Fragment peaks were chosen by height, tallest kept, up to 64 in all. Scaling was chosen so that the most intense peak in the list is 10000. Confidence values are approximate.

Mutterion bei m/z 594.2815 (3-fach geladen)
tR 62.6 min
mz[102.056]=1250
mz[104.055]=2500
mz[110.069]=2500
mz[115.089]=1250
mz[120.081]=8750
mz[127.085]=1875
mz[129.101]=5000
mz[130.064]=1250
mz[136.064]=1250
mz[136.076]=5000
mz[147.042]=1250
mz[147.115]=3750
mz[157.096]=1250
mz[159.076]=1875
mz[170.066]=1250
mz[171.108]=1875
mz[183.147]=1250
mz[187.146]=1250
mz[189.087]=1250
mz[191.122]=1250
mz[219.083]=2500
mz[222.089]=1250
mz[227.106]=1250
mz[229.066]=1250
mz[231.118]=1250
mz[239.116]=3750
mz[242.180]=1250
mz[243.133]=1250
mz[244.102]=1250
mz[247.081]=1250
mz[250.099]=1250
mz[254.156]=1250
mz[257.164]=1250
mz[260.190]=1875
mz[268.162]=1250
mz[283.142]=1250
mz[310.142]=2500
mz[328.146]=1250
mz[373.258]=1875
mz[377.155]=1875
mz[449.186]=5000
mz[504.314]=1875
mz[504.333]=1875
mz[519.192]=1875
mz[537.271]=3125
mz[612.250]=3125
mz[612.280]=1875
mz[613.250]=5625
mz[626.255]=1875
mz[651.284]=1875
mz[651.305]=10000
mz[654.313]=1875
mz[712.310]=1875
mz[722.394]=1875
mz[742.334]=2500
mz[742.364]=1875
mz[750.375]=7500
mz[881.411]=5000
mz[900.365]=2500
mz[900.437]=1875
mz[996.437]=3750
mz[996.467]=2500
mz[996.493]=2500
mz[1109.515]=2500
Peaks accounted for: 147.12 -> y1 +K, 537.27 -> y4 +DFQ, 651.31 -> y5 +N, 750.38 -> y6 +V, 881.41 -> y7 +M, 996.44 -> y8 +D, 1109.52 -> y9 +I, 159.08 -> b2 +AS, 129.10 -> y1-H2O, 328.15 -> int. PET, 742.33 -> int. PETWID, 102.06 -> immonium E, 104.06 -> immonium M, 120.08 -> immonium F
Candidate: ASPETWIDMVNDFQK (prob. 99%)
Modifications: none
Chemical formula: C79H117N19O26S
Calculated mass: 1779.8138 Da
Explained intensity: 38%
Backbone bonds with an ion: 8 of 14
Observed mass: 1779.823 Da
Order not fixed by the main ion series: A1-S2, P3-W6, D12-Q14

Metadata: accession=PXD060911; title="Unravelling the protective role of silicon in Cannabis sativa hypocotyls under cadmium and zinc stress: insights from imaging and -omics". Derived from Cannabis sativa. The sample: material: hypocotyl; treatment: cadmium + silicon. Digestion was done with trypsin. Instrument: TripleTOF 6600, CID.